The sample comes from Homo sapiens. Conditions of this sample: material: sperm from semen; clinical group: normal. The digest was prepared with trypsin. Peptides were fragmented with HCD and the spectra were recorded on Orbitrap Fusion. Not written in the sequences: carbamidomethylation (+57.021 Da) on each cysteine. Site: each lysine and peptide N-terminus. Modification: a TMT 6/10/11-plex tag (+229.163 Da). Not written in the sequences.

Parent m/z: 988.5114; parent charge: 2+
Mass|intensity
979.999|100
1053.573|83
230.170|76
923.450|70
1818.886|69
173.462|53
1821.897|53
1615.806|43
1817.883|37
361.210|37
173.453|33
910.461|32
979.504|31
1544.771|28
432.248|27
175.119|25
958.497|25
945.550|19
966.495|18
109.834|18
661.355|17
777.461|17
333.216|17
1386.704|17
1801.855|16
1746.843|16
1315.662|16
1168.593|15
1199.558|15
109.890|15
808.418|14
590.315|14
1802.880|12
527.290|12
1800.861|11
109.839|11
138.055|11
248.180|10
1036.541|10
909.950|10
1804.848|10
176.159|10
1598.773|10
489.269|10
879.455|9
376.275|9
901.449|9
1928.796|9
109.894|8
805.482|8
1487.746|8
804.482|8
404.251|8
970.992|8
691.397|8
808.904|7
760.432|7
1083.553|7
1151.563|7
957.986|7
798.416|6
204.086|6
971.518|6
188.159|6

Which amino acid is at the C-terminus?
Residue: arginine (R).

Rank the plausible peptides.
MAGTAFDFENMKR
Match confidence: 0.99

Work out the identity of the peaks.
{"prec-NH3²⁺": 980.00, "y6": 1053.57, "cleaved tag": 230.17, "b7": 923.45, "y12": 1615.81, "b1": 361.21, "prec-H2O²⁺": 979.50, "y11": 1544.77, "b2": 432.25, "y1": 175.12, "b5": 661.36, "y4": 777.46, "a1": 333.22, "y9": 1386.70, "y8": 1315.66, "y7": 1168.59, "b9": 1199.56, "b6": 808.42, "b4": 590.32, "y6²⁺": 527.29, "y6-NH3": 1036.54, "y12-NH3": 1598.77, "b3": 489.27, "b12²⁺": 901.45, "y10": 1487.75, "a2": 404.25, "y4-NH3": 760.43, "y7-NH3": 1151.56}

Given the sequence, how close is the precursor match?
m/z calculated: 988.5103. Resulting error: +1.1 ppm.

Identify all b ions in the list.
b1, b2, b3, b4, b5, b6, b7, b9 and b12.

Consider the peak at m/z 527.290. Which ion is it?
The peak at m/z 527.290 belongs to y6²⁺, i.e. the last 6 residues (FENMKR), charge 2+.

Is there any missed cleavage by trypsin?
Yes: after K12 (1 in all).